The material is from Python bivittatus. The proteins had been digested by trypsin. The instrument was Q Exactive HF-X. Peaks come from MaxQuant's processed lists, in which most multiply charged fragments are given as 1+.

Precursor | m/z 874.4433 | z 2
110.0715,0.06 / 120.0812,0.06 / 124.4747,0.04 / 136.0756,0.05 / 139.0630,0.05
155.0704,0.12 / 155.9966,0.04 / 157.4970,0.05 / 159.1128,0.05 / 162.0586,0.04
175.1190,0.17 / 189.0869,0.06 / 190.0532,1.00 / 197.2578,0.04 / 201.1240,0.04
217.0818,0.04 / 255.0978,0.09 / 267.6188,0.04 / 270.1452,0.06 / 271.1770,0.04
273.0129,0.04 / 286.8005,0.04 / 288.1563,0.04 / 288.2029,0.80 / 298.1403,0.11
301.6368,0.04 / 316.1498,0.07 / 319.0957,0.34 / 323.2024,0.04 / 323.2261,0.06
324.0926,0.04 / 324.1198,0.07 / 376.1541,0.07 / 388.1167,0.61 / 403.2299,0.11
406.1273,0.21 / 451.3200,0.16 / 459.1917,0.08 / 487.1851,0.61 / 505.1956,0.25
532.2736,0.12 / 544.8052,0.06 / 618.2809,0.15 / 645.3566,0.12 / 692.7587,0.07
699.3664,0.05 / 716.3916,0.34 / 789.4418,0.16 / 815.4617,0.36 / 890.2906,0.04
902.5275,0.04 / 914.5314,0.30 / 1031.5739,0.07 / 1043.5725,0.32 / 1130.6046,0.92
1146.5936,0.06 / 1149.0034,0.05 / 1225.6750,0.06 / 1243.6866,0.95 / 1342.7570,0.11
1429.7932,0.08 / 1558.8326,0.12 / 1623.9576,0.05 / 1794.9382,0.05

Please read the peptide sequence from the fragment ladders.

Precursor record: m/z 874.4433 | charge 2+ | neutral mass 1746.872 Da.

Reading the y ions from the C-terminus, with water plus a proton (19.018) as the start:
y1 175.1190: +156.1012 = R
y2 288.2029: +113.0839 = L/I
y3 403.2299: +115.0270 = D
y4 532.2736: +129.0437 = E
y5 645.3566: +113.0830 = L/I
y6 716.3916: +71.0350 = A
y7 815.4617: +99.0701 = V
y8 914.5314: +99.0697 = V
y9 1043.5725: +129.0411 = E
y10 1130.6046: +87.0321 = S
y11 1243.6866: +113.0820 = L/I
y12 1342.7570: +99.0704 = V
y13 1429.7932: +87.0362 = S
y14 1558.8326: +129.0394 = E
Gap between the last y ion and the whole peptide (MH+): 189.05 = M(+15.99) with the terminal +42.01

The b ladder begins at 1.007 (a proton) and is read from the N-terminus:
b1 190.0532: +189.0459 = M(+15.99) with the terminal +42.01
b2 319.0957: +129.0425 = E
b3 406.1273: +87.0316 = S
b4 505.1956: +99.0683 = V
b5 618.2809: +113.0853 = L/I

Peptide: (+42.01)-M(+15.99)ESVLSEVVALEDLR | calculated mass: 1746.871 Da. Caveat: nothing in these steps tells L from I.

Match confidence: 0.99
Matched peaks: 175.1190 = y1; 288.2029 = y2; 403.2299 = y3; 532.2736 = y4; 645.3566 = y5; 716.3916 = y6; 815.4617 = y7; 914.5314 = y8; 1043.5725 = y9; 1130.6046 = y10; 1243.6866 = y11; 1342.7570 = y12; 1429.7932 = y13; 1558.8326 = y14; 190.0532 = b1; 319.0957 = b2; 406.1273 = b3; 505.1956 = b4; 618.2809 = b5; 271.1770 = y2-NH3; 699.3664 = y6-NH3; 1225.6750 = y11-H2O; 255.0978 = b2-CH4SO; 388.1167 = b3-H2O; 487.1851 = b4-H2O; 162.0586 = a1; 189.0869 = ES-CO internal; 201.1240 = LS internal; 217.0818 = ES internal; 298.1403 = ESV-H2O internal; 316.1498 = ESV internal